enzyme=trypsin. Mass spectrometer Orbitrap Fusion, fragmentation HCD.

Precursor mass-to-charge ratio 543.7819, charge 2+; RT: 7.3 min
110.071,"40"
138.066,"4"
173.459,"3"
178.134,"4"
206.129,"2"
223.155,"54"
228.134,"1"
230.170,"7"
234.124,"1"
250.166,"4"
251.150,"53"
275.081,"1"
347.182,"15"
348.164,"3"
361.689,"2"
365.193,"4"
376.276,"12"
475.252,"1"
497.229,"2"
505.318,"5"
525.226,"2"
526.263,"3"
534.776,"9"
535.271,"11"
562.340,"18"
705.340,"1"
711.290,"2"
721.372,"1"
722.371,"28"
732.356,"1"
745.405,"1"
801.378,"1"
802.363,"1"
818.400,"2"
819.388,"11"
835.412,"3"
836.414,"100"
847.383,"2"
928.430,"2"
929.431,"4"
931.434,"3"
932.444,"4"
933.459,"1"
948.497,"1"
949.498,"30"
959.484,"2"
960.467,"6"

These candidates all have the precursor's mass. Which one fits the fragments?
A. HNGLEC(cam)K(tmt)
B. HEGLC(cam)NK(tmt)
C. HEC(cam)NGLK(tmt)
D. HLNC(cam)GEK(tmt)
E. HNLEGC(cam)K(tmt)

Best fit: D
Counting the matched b and y ions gives 4 for A, 4 for B, 4 for C, 12 for D and 7 for E.

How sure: 99%
Annotated peaks:
y1 376.276
y2 505.318
y3 562.340
y4 722.371
y4++ 361.689
y5 836.414
y6 949.498
y6++ 475.252
b2 251.150
b3 365.193
b4 525.226
b6 711.290
y4-NH3 705.340
y5-H2O 818.400
y5-NH3 819.388
b3-H2O 347.182
b3-NH3 348.164
a2 223.155
a4 497.229
p-H2O++ 534.776
p-NH3++ 535.271
internal LN 228.134
internal NC(cam) 275.081
imm(H) 110.071
whole tag 230.170